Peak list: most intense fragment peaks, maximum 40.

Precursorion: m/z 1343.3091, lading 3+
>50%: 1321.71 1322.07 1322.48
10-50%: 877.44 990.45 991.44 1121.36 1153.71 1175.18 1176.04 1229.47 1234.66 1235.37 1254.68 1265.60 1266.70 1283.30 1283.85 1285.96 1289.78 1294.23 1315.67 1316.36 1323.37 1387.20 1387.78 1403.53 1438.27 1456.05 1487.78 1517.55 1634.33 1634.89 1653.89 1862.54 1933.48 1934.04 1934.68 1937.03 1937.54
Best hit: (+304.21)-SEENILYLLC(+57.02)NPWC(+57.02)K(+304.21)EDTVFM(+15.99)PDEDER at M+1, likely; (+304.21)-SEENILYLLC(+57.02)N(+0.98)PWC(+57.02)K(+304.21)EDTVFM(+15.99)PDEDER, long shot; (+304.21)-SEENILYLLC(+57.02)NPWC(+57.02)K(+304.21)EDTVFM(+15.99)PDEDER(+0.98), long shot
Observed mass: 4026.905 Da (M+1 peak)
Matched peaks (best match): b5 (877.44), b6 (990.45), b7 or y9 (1153.71), y10 (1254.68), b15(2+) (1265.60), b8 (1266.70), y18-H2O(2+) (1315.67), b17(2+) (1387.20), b21(2+) (1634.33), b11 (1653.89), b25(2+) (1862.54), b13 (1937.03)

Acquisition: The sample originates from Macaca mulatta. The digest was prepared with trypsin. The mass spectrometer was Orbitrap Fusion. Low-resolution MS/MS; allow 0.5 m/z on fragment masses.